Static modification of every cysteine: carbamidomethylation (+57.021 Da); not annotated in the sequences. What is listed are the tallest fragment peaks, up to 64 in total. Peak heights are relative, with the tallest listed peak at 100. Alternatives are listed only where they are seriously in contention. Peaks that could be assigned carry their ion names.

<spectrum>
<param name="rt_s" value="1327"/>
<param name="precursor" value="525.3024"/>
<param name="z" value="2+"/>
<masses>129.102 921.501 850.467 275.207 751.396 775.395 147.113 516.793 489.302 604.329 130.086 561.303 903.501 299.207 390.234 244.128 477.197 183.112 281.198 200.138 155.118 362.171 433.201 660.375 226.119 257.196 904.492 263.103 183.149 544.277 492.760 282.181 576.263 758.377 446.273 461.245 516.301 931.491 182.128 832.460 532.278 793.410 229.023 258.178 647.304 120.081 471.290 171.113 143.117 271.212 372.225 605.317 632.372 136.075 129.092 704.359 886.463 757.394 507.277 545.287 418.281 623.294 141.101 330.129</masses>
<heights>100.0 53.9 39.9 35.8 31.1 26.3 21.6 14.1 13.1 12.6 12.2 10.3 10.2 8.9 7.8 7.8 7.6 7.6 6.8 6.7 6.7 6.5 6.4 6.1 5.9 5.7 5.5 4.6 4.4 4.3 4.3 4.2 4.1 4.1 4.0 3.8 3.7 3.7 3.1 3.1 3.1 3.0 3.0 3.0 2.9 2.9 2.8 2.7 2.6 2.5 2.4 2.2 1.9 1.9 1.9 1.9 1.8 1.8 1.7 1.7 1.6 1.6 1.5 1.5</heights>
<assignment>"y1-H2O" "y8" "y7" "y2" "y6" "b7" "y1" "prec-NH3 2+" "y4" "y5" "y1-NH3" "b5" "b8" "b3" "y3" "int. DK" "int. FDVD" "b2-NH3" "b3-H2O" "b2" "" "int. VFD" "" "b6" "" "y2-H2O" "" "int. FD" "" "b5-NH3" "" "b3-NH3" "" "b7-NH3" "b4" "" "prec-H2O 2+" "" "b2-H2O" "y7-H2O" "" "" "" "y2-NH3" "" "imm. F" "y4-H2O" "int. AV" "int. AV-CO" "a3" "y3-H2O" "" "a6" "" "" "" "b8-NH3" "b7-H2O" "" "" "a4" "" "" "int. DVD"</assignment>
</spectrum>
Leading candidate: KAVFDVDKK (high)
Monoisotopic mass: 1048.5917 Da | Precursor mass error: -1.4 ppm | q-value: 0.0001 | Source protein: Succinyl-CoA:3-ketoacid coenzyme A transferase 1, mitochondrial (OXCT1, P55809) | Protein positions: 473-481 | Organism: Homo sapiens

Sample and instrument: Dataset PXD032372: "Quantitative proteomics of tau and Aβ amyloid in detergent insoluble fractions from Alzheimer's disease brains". Sample: Homo sapiens. 1% sarkosyl extraction of frontal cortex, 100,000g pellet, trypsin or Lys-N digestion, stable isotope labelled standards, label-free LC-MS/MS on Orbitrap. The sample: material: frontal cortex; clinical group: Alzheimer's disease. Digestion enzyme: Lys-N. How were the spectra acquired? On Orbitrap Eclipse, using HCD.